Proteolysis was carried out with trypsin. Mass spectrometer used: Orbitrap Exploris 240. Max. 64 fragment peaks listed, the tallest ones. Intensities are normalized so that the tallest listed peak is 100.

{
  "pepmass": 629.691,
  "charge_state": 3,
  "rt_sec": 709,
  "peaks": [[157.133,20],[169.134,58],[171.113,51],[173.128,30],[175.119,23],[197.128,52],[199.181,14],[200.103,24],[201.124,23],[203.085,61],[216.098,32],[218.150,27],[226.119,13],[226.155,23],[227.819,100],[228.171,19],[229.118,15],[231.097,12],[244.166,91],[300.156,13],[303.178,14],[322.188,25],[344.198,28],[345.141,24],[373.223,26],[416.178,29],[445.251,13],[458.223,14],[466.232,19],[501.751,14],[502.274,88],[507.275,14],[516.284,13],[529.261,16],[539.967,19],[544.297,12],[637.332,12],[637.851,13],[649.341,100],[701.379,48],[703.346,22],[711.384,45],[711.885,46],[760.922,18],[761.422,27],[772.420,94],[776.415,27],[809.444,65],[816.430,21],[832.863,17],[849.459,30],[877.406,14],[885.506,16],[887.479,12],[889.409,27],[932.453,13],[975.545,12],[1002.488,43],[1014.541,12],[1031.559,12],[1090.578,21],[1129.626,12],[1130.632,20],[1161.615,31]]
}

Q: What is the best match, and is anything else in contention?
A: {"IGVPVFLADAKGDVSSIAK": "high"}

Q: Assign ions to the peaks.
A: 171.113 is b2, 201.124 is y2-NH3, 218.150 is y2, 300.156 is internal-LAD, 344.198 is internal-PVF, 539.967 is y16³⁺, 637.851 is y13²⁺, 701.379 is y7-H2O, 711.384 is y14²⁺, 711.885 is y14²⁺ M+1, 760.922 is y15²⁺, 761.422 is y15²⁺ M+1, 776.415 is y8, 809.444 is y16²⁺, 975.545 is y10, 1090.578 is y11, 1161.615 is y12